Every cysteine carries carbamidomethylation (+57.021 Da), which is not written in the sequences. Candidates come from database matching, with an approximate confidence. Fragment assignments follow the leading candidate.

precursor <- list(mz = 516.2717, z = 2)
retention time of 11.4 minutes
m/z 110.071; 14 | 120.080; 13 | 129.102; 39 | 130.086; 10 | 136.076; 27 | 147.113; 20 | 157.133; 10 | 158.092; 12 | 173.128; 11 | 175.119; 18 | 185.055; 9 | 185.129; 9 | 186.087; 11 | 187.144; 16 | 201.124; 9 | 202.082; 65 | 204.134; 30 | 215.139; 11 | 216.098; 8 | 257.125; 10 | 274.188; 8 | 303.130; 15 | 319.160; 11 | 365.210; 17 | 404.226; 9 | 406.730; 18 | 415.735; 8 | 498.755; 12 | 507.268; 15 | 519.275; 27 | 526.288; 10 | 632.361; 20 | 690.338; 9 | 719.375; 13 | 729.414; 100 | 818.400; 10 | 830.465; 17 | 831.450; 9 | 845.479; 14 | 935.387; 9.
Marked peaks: y1+ +K at 147.11; y2+ +G at 204.13; y3+ +D at 319.16; y5+ +TV at 519.28; y6+ +I at 632.36; y7+ +P at 729.41; y7++ at 365.21; y8+ +T at 830.47; y8++ at 415.74; b2+ +SN at 202.08; b3+ +T at 303.13; y1-H2O+ at 129.10; y1-NH3+ at 130.09; y8-H2O++ at 406.73; b2-NH3+ at 185.06; p-H2O++ at 507.27; int(TV-CO) at 173.13; int(IT-CO) at 187.14; int(TV) at 201.12; int(IT) at 215.14; int(NT) at 216.10; int(PITVD) at 526.29
Top candidate: SNTPITVDGK, probability 99%
Formula: C43H74N12O17 | Calculated mass: 1030.5295 Da | Intensity explained: 69% | Bond coverage: 7 of 9 | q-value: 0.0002 | Observed mass: 1030.529 Da | Order taken from the database: S1-N2, T6-V7

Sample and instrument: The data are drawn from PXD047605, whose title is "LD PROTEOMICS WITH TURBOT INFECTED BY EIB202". This one is from Scophthalmus maximus. Sample details: material: liver lipid droplets; time: 48 hours post-injection; treatment: PBS injection (control). The peptides result from digestion with trypsin. These are HCD spectra acquired on Q Exactive HF.